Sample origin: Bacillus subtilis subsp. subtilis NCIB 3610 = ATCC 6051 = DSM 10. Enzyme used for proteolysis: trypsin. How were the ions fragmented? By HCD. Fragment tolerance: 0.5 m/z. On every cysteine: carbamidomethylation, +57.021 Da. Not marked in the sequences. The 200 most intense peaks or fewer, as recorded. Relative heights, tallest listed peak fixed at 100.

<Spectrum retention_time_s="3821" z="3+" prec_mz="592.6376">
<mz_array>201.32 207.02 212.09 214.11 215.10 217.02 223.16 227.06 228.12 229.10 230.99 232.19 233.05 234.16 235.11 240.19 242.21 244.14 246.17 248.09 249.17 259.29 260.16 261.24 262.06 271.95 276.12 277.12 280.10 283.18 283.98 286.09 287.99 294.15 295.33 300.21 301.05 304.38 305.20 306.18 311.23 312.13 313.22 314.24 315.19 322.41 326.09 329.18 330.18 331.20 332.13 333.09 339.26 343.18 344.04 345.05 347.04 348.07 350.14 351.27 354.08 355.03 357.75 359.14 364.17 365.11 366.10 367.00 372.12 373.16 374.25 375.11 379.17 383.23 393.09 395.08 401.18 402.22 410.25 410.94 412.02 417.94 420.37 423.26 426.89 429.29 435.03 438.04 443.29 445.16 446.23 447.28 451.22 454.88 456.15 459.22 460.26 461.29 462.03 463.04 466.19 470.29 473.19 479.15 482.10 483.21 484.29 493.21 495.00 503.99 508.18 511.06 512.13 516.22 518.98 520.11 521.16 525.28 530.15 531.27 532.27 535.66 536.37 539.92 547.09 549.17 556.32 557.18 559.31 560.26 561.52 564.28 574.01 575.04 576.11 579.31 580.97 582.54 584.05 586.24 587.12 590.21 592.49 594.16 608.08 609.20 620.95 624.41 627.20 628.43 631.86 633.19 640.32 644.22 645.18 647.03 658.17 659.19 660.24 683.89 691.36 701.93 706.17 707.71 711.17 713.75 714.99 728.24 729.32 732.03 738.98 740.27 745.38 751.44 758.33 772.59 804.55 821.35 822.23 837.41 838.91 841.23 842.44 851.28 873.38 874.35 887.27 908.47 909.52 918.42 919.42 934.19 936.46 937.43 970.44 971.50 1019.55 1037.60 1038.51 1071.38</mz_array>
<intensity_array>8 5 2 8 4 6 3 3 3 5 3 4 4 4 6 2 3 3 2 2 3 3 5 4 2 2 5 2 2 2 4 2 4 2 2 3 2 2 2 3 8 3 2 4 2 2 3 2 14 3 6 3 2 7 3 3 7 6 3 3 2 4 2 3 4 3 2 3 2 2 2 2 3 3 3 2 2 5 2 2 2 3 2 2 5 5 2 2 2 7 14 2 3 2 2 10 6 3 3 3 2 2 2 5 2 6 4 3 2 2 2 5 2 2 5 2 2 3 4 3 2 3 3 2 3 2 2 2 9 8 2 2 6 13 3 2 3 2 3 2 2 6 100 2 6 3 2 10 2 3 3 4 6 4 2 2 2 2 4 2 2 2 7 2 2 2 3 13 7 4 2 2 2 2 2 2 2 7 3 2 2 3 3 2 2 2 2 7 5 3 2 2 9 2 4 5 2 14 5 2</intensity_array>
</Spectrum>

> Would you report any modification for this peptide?
The answer is no.

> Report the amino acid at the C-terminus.
Lysine, symbol K.

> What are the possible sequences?
FSLYPMTDDFISVIK (prob. 99%)

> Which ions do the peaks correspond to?
a2 207.02
b2 235.11
y2 260.16
y3 359.14
y4 446.23
y4 13C 447.28
b4 511.06
b4 13C 512.13
y5 559.31
y12(2+) 714.99
y7 821.35
y7 13C 822.23
y8 936.46
y8 13C 937.43
y9 1037.60
y9 13C 1038.51

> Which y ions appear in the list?
y2, y3, y4, y5, y7, y8, y9 and y12.